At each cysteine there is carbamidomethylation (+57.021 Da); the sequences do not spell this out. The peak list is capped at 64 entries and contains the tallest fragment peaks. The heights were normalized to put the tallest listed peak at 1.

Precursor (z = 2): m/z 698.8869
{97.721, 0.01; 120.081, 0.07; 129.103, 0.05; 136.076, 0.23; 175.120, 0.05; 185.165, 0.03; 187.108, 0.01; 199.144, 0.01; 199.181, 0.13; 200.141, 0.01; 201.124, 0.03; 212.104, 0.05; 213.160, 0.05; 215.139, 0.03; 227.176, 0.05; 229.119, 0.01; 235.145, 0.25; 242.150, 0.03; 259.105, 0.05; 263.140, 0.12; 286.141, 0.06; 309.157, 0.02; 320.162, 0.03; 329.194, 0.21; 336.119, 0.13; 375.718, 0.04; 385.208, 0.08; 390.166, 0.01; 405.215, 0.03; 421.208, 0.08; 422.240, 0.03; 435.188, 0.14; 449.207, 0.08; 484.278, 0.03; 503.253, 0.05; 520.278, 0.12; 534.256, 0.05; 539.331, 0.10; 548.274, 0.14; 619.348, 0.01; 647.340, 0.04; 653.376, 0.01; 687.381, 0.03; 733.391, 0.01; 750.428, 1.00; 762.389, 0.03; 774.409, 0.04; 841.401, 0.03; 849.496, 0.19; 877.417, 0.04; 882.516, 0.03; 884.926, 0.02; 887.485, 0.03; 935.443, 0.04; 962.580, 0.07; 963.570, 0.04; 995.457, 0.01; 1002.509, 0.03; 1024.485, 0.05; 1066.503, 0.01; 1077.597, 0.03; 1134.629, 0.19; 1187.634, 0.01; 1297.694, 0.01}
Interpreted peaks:
750.428  y7
235.145  a2
136.076  imm(Y)
329.194  y3
1134.629  y11
849.496  y8
548.274  b5
435.188  b4
336.119  internal YGD
520.278  a5
263.140  b2
539.331  y5
385.208  internal GDIV
449.207  internal YGDI
962.580  y9
286.141  internal GDI
213.160  internal IV
212.104  internal PN
175.120  y1
375.718  y7^2
647.340  b6
320.162  b3
185.165  internal IV-CO
201.124  internal DI-CO
422.240  internal PNPI
309.157  internal PNP
1297.694  y12
619.348  a6
229.119  internal DI
653.376  y6
Putative peptide: VYGDIVPNPIPGR - 99%
Monoisotopic mass: 1395.7510 Da
Mass error: +5.9 ppm
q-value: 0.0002
Taxon: Nematostella vectensis
Order not shown by the fragments: P9-I10, P11-G12

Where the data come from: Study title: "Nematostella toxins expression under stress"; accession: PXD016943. Sample organism: Nematostella vectensis. The enzyme used for digestion was trypsin. Recorded with HCD fragmentation (instrument: Q Exactive).